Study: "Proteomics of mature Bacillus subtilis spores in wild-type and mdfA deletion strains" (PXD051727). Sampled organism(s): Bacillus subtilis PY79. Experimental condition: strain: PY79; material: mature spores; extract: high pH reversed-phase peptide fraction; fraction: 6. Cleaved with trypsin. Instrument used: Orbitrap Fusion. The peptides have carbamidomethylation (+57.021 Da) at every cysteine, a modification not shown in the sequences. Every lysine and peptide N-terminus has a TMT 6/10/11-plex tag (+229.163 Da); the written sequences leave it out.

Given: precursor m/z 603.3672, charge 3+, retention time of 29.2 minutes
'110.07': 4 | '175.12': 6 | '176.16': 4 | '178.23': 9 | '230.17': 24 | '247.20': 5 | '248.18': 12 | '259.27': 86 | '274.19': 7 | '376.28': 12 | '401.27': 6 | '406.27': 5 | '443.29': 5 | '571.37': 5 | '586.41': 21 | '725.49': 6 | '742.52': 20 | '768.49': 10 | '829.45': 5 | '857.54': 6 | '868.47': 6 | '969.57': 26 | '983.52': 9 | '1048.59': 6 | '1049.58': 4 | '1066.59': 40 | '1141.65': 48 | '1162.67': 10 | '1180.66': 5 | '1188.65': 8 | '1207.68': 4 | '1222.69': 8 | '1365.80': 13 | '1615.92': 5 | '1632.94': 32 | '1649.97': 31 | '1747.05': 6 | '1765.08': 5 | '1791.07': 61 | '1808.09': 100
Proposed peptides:
1. GRPVTGPGN[Deamidated]RPLK	moderate
Neutral mass: 1807.080 Da
Explained peaks: [(230.17, "tag ion"), (376.28, "y1"), (443.29, "b2"), (586.41, "y3"), (725.49, "y4-NH3"), (742.52, "y4"), (857.54, "y5"), (1066.59, "b9"), (1222.69, "b10"), (1365.80, "y11"), (1808.09, "parent")]